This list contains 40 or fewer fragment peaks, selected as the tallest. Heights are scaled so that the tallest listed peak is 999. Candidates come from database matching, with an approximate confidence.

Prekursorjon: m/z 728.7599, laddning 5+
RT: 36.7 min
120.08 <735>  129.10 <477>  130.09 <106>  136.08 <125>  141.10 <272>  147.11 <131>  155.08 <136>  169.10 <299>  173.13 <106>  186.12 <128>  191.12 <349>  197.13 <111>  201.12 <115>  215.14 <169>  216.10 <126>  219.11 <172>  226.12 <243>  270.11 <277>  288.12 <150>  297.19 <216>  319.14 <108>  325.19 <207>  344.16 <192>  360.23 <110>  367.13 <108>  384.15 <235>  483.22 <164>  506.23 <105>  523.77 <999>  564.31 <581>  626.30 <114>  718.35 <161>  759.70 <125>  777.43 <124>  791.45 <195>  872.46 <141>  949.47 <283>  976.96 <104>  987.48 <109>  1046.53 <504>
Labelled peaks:
- 120.08: Imm-F
- 129.10: y1-18
- 130.09: y1-17
- 141.10: internal-AP-28
- 147.11: y1
- 155.08: internal-PG
- 169.10: internal-AP
- 173.13: internal-VT-28
- 191.12: a2
- 197.13: internal-VP
- 201.12: internal-VT
- 215.14: internal-LT
- 219.11: b2
- 226.12: internal-PAG
- 270.11: internal-PGD
- 288.12: internal-TEG
- 319.14: internal-GFN
- 325.19: internal-PAGV
- 360.23: y3
- 384.15: internal-PGDN
- 483.22: internal-PGDNV
- 523.77: y10^2+
- 564.31: y5
- 777.43: y7
- 949.47: y9
- 1046.53: y10
Best candidate: FAPAGVTTEVKSVEM(ox)HHEQLTEGVPGDNVGFNVK (60%)
Precursor neutral mass: 3638.763 Da

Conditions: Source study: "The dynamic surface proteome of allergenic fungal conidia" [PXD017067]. Sample details: organism: Alternaria alternata; material: resting conidia. Digestion: trypsin. Instrument of acquisition: Q Exactive.